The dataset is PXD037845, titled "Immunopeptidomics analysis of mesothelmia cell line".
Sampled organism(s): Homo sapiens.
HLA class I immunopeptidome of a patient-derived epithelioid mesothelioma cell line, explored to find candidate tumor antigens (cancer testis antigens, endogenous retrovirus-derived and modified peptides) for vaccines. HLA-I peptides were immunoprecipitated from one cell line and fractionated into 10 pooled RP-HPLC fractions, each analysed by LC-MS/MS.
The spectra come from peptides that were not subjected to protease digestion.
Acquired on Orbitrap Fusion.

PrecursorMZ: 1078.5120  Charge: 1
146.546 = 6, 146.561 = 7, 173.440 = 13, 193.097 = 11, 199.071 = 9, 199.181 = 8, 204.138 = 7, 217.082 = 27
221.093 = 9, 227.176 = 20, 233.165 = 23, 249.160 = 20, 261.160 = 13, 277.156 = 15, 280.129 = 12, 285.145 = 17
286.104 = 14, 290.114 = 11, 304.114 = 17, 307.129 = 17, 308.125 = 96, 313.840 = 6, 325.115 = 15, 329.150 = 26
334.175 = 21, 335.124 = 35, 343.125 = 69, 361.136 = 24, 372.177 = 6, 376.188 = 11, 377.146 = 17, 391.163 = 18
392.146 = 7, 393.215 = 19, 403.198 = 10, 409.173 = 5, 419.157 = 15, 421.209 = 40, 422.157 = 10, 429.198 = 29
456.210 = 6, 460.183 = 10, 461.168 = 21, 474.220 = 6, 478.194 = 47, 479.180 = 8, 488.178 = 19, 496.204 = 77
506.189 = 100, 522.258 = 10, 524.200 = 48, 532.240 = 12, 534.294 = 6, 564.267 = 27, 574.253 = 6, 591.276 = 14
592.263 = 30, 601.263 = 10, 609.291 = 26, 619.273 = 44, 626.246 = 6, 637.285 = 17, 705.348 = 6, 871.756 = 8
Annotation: [(217.082, "b2"), (290.114, "internal-SGY-H2O"), (304.114, "b3"), (308.125, "internal-SGY"), (329.150, "y2"), (334.175, "internal-GYI"), (343.125, "b4-H2O"), (361.136, "b4"), (421.209, "internal-SGYI"), (496.204, "a5"), (506.189, "b5-H2O"), (524.200, "b5"), (609.291, "a6"), (619.273, "b6-H2O"), (637.285, "b6")]
Peptide candidates:
- SESGYILFY (prob. 99%)
Modified residues: none; Theoretical neutral mass: 1077.5019 Da; Intensity explained: 49%; Cleavages seen: 6 of 8